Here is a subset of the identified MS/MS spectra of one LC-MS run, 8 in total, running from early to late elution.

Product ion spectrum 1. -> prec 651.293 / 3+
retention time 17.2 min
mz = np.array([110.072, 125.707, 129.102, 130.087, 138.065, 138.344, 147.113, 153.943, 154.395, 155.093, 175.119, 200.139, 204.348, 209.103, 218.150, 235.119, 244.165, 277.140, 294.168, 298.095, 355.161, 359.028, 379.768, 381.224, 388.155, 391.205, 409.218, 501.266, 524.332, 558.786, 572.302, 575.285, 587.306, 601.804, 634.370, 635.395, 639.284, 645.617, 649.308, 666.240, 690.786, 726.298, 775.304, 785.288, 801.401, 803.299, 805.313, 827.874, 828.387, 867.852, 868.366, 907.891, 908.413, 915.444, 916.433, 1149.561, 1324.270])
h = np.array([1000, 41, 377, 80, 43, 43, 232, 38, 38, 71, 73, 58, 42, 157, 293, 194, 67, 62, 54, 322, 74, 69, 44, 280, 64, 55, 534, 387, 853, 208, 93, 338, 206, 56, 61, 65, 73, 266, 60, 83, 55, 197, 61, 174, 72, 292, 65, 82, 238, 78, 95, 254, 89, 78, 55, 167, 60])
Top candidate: HC(cam)GSHSHPHNTQAPGEAK, probability 0.99
Backbone bonds with an ion: 10 of 17 | Taxon: Homo sapiens
Peaks accounted for: 110.072 immonium H, 129.102 y1-18, 130.087 y1-17, 147.113 y1, 200.139 y2-18, 218.150 y2, 235.119 internal HP, 298.095 b2, 355.161 internal APGE, 501.266 y5, 572.302 y6, 575.285 y11^2+, 645.617 precursor-17^3+, 666.240 b6, 690.786 b12^2+, 726.298 b13^2+, 775.304 a7, 785.288 b7-18, 801.401 y8, 803.299 b7, 827.874 y16^2+, 867.852 b16^2+, 907.891 y17^2+, 915.444 y9, 1149.561 y11

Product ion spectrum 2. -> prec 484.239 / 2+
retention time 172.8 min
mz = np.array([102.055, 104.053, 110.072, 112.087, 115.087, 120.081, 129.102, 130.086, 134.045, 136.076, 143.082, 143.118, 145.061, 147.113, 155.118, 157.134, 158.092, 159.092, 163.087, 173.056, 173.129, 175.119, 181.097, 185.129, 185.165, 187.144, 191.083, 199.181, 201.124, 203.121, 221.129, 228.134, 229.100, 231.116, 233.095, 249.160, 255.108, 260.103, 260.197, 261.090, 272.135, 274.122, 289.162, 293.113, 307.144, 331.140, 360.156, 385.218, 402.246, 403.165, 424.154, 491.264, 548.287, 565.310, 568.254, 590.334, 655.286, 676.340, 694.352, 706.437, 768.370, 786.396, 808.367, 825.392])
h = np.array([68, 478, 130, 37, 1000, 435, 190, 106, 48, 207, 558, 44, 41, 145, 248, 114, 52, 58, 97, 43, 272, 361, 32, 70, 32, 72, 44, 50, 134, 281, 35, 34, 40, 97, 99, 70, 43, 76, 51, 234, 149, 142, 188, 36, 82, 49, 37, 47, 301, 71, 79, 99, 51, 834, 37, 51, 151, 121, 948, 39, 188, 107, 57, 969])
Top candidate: (carb)-VMEYINR, probability 0.99
Backbone bonds with an ion: 6 of 6 | Taxon: Homo sapiens
Peaks accounted for: 102.055 immonium E, 104.053 immonium M, 112.087 immonium R-17, 115.087 a1, 136.076 immonium Y, 143.082 b1, 158.092 y1-17, 175.119 y1, 228.134 internal IN, 233.095 internal ME-28, 261.090 internal ME, 272.135 y2-17, 274.122 b2, 289.162 y2, 293.113 internal EY, 385.218 y3-17, 402.246 y3, 403.165 b3, 424.154 internal MEY, 548.287 y4-17, 565.310 y4, 676.340 y5-18, 694.352 y5, 808.367 y6-17, 825.392 y6

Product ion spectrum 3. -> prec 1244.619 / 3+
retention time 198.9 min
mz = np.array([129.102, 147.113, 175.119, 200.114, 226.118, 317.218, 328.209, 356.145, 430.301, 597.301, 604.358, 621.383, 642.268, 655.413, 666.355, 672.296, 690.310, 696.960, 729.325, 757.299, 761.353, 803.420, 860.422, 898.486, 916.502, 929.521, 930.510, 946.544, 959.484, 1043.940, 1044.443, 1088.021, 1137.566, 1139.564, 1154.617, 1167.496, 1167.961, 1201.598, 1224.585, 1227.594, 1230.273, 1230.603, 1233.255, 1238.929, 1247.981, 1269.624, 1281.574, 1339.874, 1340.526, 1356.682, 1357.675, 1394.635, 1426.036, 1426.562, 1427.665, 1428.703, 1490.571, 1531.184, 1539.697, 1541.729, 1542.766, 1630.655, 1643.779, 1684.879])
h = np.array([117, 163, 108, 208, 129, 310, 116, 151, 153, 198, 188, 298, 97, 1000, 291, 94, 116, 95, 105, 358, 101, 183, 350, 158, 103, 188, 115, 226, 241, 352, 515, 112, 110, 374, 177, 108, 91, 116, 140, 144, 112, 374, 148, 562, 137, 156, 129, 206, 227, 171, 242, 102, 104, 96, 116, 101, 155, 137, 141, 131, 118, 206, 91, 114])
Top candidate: (carb)-RKPPVPLDWAEVQSQGEETNASDQQNEPQLGLK, probability 0.90
Backbone bonds with an ion: 12 of 32 | Taxon: Homo sapiens
Peaks accounted for: 129.102 y1-18, 147.113 y1, 200.114 b1, 317.218 y3, 328.209 b2, 430.301 y4, 604.358 b5-17, 621.383 b5, 655.413 y6, 898.486 y8, 929.521 b8-17, 946.544 b8, 1154.617 y10, 1238.929 precursor-17^3+, 1269.624 y11, 1356.682 y12, 1357.675 y12 13C

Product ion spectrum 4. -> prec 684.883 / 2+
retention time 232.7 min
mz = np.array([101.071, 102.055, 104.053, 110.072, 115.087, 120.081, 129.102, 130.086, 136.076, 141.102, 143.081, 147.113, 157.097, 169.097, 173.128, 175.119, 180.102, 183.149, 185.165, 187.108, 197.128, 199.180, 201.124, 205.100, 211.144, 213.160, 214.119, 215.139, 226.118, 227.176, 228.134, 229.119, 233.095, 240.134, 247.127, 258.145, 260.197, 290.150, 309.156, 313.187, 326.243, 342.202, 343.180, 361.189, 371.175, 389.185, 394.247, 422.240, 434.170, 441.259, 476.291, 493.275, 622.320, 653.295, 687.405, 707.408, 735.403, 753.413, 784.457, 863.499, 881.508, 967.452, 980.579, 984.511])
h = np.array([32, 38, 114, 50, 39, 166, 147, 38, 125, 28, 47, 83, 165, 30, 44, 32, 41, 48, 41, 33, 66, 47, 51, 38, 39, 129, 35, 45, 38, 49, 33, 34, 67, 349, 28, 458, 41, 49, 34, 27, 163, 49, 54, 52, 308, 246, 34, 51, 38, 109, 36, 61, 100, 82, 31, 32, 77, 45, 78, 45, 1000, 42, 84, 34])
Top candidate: (carb)-LTMVPPNIAELK, probability 0.99
Backbone bonds with an ion: 8 of 11 | Taxon: Homo sapiens
Peaks accounted for: 102.055 immonium E, 104.053 immonium M, 129.102 a1, 130.086 y1-17, 147.113 y1, 157.097 b1, 197.128 internal VP, 205.100 internal TM-28, 228.134 internal NI, 233.095 internal TM, 240.134 b2-18, 258.145 b2, 260.197 y2, 309.156 internal PPN, 361.189 a3, 371.175 b3-18, 389.185 b3, 422.240 internal PPNI, 441.259 y8^2+, 493.275 internal PPNIA, 622.320 internal PPNIAE, 687.405 y6, 784.457 y7, 863.499 y8-18, 881.508 y8, 980.579 y9

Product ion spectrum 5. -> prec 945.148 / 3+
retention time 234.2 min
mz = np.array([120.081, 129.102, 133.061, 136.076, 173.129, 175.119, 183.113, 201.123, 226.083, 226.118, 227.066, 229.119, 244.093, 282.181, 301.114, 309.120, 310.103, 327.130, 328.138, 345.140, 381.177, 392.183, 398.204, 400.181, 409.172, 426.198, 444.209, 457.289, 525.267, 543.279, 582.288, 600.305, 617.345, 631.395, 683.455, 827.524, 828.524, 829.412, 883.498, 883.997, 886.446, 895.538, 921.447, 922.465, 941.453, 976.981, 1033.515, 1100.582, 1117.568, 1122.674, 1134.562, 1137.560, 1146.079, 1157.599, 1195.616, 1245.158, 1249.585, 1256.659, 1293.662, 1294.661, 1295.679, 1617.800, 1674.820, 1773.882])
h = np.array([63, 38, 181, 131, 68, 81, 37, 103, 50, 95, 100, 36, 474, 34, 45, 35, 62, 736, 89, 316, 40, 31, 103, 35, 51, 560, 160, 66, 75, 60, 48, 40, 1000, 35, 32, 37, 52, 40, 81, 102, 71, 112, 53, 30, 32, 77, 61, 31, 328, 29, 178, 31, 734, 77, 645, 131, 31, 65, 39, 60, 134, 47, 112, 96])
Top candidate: DQTVVGPALAAYRLEDTFGPDPTMIR, probability 0.99
Backbone bonds with an ion: 13 of 25 | Taxon: Homo sapiens
Peaks accounted for: 120.081 immonium F, 136.076 immonium Y, 173.129 internal TV-28, 175.119 y1, 183.113 internal TV-18, 201.123 internal TV, 226.083 b2-18, 226.118 internal GPA, 227.066 b2-17, 244.093 b2, 282.181 internal PAL, 327.130 b3-18, 345.140 b3, 426.198 b4-18, 444.209 b4, 525.267 b5-18, 543.279 b5, 582.288 b6-18, 600.305 b6, 617.345 y5, 886.446 y8, 941.453 y16^2+, 976.981 y17^2+, 1033.515 y9, 1117.568 y20^2+, 1134.562 y10, 1137.560 y21-17^2+, 1146.079 y21^2+, 1195.616 y22^2+, 1245.158 y23^2+, 1249.585 y11, 1295.679 y24^2+

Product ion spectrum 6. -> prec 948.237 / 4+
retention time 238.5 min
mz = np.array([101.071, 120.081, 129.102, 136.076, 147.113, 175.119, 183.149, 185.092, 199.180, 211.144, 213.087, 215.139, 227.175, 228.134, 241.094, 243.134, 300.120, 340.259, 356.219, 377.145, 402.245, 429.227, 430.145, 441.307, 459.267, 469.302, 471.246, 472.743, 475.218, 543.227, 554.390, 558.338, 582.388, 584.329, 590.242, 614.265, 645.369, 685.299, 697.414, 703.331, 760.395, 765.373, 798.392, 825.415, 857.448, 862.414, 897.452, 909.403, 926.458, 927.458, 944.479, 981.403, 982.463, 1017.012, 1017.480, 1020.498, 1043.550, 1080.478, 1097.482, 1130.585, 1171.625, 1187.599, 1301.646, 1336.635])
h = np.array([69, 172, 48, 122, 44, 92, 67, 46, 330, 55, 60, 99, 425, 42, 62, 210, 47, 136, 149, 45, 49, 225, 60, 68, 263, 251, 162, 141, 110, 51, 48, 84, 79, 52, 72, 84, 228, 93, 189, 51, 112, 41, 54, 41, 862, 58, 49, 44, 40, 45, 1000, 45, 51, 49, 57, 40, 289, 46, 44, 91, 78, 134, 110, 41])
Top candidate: LILELDPTFEPIPTHMNALGSQANGSVSPDSVGGGLR, probability 0.99
Backbone bonds with an ion: 18 of 36 | Taxon: Homo sapiens
Peaks accounted for: 101.071 immonium Q, 120.081 immonium F, 175.119 y1, 183.149 internal PI-28, 185.092 internal SP, 199.180 a2, 211.144 internal PI, 213.087 internal DP, 215.139 internal LE-28, 227.175 b2, 228.134 internal GGL, 243.134 internal LE, 300.120 internal SPD, 340.259 b3, 356.219 internal ILE, 402.245 y4, 429.227 y9^2+, 441.307 a4, 459.267 y5, 469.302 b4, 471.246 internal LELD, 472.743 y10^2+, 475.218 internal PTFE, 554.390 a5, 558.338 y6, 582.388 b5, 645.369 y7, 697.414 b6, 760.395 y8, 857.448 y9, 927.458 y10-17, 944.479 y10, 1043.550 y11, 1130.585 y12, 1171.625 b10, 1187.599 y13, 1301.646 y14

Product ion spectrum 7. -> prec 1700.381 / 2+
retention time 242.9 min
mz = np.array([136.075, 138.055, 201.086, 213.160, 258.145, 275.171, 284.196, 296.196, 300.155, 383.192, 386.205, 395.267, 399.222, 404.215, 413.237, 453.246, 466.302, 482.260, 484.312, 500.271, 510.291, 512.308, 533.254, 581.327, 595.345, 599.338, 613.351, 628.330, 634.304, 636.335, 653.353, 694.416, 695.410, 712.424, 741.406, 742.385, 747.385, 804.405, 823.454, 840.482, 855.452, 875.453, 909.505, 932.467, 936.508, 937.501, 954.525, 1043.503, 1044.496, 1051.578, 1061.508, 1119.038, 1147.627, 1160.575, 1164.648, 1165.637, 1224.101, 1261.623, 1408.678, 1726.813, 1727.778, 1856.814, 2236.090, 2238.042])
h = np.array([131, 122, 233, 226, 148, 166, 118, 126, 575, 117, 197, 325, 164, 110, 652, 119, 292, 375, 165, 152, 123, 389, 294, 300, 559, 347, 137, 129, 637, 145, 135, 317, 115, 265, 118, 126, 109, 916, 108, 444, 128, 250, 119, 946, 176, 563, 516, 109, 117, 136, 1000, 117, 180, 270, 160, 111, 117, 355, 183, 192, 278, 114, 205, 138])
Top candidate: LVAEVSLQNPLPVALEGC(cam)TFTVEGAGLTEEQK, probability 0.99
Backbone bonds with an ion: 23 of 31 | Taxon: Homo sapiens
Peaks accounted for: 201.086 internal AE, 213.160 b2, 258.145 y2-17, 275.171 y2, 284.196 b3, 300.155 internal VAE, 386.205 y3-18, 399.222 internal VAEV, 404.215 y3, 413.237 b4, 453.246 internal LQNP, 484.312 a5, 510.291 internal PVALE, 512.308 b5, 533.254 y4, 581.327 b6-18, 599.338 b6, 634.304 y5, 694.416 b7-18, 712.424 b7, 747.385 y6, 804.405 y7, 823.454 b8-17, 840.482 b8, 875.453 y8, 932.467 y9, 936.508 b9-18, 937.501 b9-17, 954.525 b9, 1043.503 y10-18, 1044.496 y10-17, 1051.578 b10, 1061.508 y10, 1147.627 b11-17, 1160.575 y11, 1164.648 b11, 1261.623 y12, 1408.678 y13, 1726.813 y16, 2236.090 y21

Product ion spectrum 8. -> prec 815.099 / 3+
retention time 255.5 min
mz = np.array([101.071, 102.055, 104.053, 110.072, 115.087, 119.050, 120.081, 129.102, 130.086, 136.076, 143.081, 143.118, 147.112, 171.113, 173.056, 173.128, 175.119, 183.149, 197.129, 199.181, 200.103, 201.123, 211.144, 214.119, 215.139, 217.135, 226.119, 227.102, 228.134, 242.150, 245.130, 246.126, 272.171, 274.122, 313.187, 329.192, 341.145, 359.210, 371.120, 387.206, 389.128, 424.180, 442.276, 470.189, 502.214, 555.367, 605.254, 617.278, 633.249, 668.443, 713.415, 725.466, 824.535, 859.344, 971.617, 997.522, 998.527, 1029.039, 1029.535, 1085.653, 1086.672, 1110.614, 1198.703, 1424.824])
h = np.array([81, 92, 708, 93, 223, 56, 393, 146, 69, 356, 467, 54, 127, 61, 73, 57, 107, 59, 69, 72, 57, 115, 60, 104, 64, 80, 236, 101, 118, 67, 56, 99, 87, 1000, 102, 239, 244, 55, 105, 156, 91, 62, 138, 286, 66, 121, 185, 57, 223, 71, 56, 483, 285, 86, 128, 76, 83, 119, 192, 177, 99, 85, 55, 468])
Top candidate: (carb)-VMIPQDEYPEINFVGLLIGPR, probability 0.99
Backbone bonds with an ion: 12 of 20 | Taxon: Homo sapiens
Peaks accounted for: 101.071 immonium Q, 102.055 immonium E, 104.053 immonium M, 115.087 a1, 120.081 immonium F, 136.076 immonium Y, 143.081 b1, 143.118 internal GL-28, 171.113 internal GL, 175.119 y1, 183.149 internal IP-28, 211.144 internal IP, 217.135 internal MI-28, 226.119 internal PQ, 227.102 internal PE, 228.134 internal IN, 245.130 internal MI, 246.126 a2, 272.171 y2, 274.122 b2, 329.192 y3, 341.145 internal PQD, 359.210 a3, 387.206 b3, 442.276 y4, 470.189 internal PQDE, 633.249 internal PQDEY, 668.443 y6, 725.466 y7, 824.535 y8, 1029.039 y18^2+, 1029.535 y18^2+ 13C, 1085.653 y10, 1424.824 y13

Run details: Sample from Homo sapiens. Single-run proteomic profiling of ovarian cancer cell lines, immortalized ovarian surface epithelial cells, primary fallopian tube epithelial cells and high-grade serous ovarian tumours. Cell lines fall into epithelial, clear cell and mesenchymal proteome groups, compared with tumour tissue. Conditions of this sample: material: cell line; strain: KURAMOCHI. Peptides were produced with trypsin as the protease. The method of fragmentation was HCD.